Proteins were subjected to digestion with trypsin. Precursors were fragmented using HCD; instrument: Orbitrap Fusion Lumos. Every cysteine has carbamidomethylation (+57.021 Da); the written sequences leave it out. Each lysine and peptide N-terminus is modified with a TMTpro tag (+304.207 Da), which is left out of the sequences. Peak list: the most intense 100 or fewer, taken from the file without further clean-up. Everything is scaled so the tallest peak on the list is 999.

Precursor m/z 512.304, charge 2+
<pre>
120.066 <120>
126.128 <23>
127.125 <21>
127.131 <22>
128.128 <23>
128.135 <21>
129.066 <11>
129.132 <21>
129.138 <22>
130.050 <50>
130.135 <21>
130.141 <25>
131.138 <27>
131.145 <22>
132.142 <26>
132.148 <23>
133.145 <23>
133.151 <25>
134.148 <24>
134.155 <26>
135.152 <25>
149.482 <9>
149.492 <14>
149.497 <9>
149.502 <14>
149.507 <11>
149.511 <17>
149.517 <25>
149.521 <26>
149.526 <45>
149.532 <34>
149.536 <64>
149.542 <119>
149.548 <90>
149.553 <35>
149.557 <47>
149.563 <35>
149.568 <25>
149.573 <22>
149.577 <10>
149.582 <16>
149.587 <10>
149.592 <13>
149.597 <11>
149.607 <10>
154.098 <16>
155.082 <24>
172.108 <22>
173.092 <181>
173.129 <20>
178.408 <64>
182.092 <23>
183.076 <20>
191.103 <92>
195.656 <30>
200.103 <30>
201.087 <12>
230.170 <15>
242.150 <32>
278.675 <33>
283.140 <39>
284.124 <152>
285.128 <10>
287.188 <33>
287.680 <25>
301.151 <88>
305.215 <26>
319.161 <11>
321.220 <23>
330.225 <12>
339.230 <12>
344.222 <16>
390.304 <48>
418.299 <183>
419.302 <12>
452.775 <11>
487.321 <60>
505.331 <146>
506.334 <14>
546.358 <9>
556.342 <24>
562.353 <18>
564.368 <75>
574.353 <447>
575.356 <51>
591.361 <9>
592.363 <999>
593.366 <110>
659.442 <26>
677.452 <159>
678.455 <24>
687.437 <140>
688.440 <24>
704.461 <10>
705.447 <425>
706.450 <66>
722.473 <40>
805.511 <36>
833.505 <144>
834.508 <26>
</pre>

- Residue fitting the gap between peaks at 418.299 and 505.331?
  A residue mass of 87.032, that of serine (S), matches the observed gap of 87.032.

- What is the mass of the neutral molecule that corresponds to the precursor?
  Using (m/z − 1.00728) × 2, the mass is 1022.593 Da.

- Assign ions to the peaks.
  120.066	y1
126.128	tag reporter
127.125	tag reporter
127.131	tag reporter
128.128	tag reporter
128.135	tag reporter
129.132	tag reporter
129.138	tag reporter
130.135	tag reporter
130.141	tag reporter
131.138	tag reporter
131.145	tag reporter
132.142	tag reporter
132.148	tag reporter
133.145	tag reporter
133.151	tag reporter
134.148	tag reporter
134.155	tag reporter
135.152	tag reporter
172.108	internal QA-CO
173.092	y2-H2O
191.103	y2
200.103	internal QA
242.150	internal IQ
301.151	y3-H2O
305.215	whole tag
319.161	y3
390.304	a1
418.299	b1
419.302	b1 isotope
487.321	b2-H2O
505.331	b2
506.334	b2 isotope
564.368	a3
574.353	b3-H2O
575.356	b3-H2O isotope
592.363	b3
593.366	b3 isotope
677.452	a4
678.455	a4 isotope
687.437	b4-H2O
688.440	b4-H2O isotope
705.447	b4
706.450	b4 isotope
805.511	a5
833.505	b5
834.508	b5 isotope

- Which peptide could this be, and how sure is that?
  ISSIQAT, probability 98%